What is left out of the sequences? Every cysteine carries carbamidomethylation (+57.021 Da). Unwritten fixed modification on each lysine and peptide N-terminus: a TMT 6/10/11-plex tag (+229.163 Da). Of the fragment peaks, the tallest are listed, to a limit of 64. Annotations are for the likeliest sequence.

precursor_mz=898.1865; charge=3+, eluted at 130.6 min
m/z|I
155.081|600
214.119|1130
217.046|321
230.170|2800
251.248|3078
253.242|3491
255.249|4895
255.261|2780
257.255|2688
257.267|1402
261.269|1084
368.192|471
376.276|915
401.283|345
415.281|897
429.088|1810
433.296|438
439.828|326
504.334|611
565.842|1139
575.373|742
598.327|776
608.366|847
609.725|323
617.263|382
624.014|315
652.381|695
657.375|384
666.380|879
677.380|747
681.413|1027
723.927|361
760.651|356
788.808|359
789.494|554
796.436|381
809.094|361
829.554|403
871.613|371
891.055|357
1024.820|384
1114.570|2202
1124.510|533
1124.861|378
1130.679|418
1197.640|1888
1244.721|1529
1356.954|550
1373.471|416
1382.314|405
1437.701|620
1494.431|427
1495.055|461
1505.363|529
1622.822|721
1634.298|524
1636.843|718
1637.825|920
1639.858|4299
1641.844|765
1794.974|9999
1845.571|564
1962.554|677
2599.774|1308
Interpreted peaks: intact tag = 230.170, y1 = 376.276, b3++ = 415.281, y2 = 504.334, b6++ = 565.842, y3 = 575.373, b8-H2O++ = 657.375, b8++ = 666.380, y5 = 789.494, b3 = 829.554, b6 = 1130.679, b7 = 1244.721
Rank 1: KLEVSDNSISSGLDTLAQK, high
Formula: C108[13C]12H205N26[15N]3O39
Mass error: +4.2 ppm
Explained intensity: 15%
Bond coverage: 8 of 18
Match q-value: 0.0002
Observed mass: 2691.538 Da
Residues the ladder does not order: K1-E3, V4-D6, I9-D14, T15-L16

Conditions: The origin of the sample is Cyprinodon variegatus. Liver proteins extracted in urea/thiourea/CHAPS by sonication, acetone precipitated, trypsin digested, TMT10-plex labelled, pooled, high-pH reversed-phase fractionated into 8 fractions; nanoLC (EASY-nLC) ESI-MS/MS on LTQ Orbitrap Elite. Recorded for this sample: run type: fraction series; material: liver; sex: male; TMT mix: 5 ethinyl estradiol 100 ng/L pools and 5 solvent control (DMSO) pools; time: 7 days exposure. Proteins were digested with trypsin. Data were collected on LTQ Orbitrap Elite.